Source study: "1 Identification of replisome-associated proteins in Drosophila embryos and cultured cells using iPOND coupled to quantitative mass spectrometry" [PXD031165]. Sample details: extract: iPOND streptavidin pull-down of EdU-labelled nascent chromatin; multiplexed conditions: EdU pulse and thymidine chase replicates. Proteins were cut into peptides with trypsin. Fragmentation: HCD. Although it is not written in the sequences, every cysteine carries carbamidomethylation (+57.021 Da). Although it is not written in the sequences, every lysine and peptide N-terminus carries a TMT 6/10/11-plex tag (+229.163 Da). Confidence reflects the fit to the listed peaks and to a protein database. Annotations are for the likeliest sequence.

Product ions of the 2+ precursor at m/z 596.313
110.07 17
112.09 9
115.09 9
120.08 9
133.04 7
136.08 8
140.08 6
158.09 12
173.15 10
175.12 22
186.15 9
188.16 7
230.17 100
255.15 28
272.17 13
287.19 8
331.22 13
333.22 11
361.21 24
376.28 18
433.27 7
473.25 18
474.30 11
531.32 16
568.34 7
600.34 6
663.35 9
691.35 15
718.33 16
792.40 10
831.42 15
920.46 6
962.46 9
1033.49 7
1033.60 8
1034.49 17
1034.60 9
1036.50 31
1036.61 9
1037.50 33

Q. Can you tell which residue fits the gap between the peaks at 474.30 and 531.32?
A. The residue mass of glycine (G) is 57.02, which matches the gap of 57.02.

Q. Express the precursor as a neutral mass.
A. 1190.611 Da, found by subtracting 1.00728 from the m/z and multiplying the difference by 2.

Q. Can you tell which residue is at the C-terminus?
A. R (arginine).

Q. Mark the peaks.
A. 175.12 is y1 +R, 272.17 is y2 +P, 718.33 is y6, 831.42 is y7 +I, 361.21 is b1 +M, 474.30 is b2 +I, 531.32 is b3 +G, 691.35 is b4 +C, 792.40 is b5 +T, 920.46 is b6 +Q, 158.09 is y1-NH3, 255.15 is y2-NH3, 333.22 is a1, 663.35 is a4, 112.09 is immonium R-NH3, 133.04 is immonium C(cam), 230.17 is cleaved tag

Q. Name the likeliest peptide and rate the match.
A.
1) MIGCTQPR 99%

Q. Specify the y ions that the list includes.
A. y1, y2, y6 and y7.

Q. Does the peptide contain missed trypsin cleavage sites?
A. None present.

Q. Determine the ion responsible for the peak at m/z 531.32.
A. At m/z 531.32: b3, corresponding to the first 3 residues (MIG), charge 1+.